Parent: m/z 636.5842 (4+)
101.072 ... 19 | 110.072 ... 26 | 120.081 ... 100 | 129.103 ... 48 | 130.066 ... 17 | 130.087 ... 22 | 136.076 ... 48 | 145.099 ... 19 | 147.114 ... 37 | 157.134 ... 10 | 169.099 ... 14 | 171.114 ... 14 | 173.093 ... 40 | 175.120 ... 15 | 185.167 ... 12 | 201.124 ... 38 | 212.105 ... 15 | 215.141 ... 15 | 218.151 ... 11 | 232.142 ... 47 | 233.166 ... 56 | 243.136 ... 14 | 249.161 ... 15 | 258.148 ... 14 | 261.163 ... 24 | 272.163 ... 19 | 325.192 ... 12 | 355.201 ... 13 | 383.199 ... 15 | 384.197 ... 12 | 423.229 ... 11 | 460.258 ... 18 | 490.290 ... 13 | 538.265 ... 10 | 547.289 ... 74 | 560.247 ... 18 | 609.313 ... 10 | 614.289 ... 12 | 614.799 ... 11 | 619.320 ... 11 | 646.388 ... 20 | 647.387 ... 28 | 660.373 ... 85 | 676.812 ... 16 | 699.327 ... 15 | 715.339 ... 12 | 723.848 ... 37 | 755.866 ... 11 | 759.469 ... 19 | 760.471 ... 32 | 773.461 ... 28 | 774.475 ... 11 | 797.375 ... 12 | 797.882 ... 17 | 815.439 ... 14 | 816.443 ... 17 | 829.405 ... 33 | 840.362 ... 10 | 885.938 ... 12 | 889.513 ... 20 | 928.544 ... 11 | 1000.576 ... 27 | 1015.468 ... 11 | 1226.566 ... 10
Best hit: FLGNPATLHHEDNPNLLLSIN[Deamidated]GR (confidence 0.98)
Mods: deamidation on N21
Elemental formula: C112H175N33O35
Calculated monoisotopic mass: 2542.2928 Da
Precursor error: +5.8 ppm
Intensity explained: 53%
Cleavages seen: 11 of 22
Measured neutral mass: 2542.308 Da
Residues the ladder does not order: F1-L2, G3-E11, D12-N13, I20-N21
Fragment ions: 110.07 imm H, 120.08 imm F, 145.10 int(AT-CO), 169.10 int(PA), 171.11 int(LG), 173.09 int(AT), 175.12 y_1, 201.12 int(LS), 212.11 int(NP), 215.14 int(TL), 232.14 y_2, 233.17 a_2, 261.16 b_2, 325.19 int(PNL), 460.26 y_4, 547.29 y_5, 609.31 b_11++, 660.37 y_6, 715.34 b_13-NH3++, 723.85 b_13++, 773.46 y_7, 829.41 b_15++, 885.94 b_16++, 1000.58 y_9

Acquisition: The sample was obtained from Saccharomyces cerevisiae. Protease used: trypsin. Acquired with HCD fragmentation.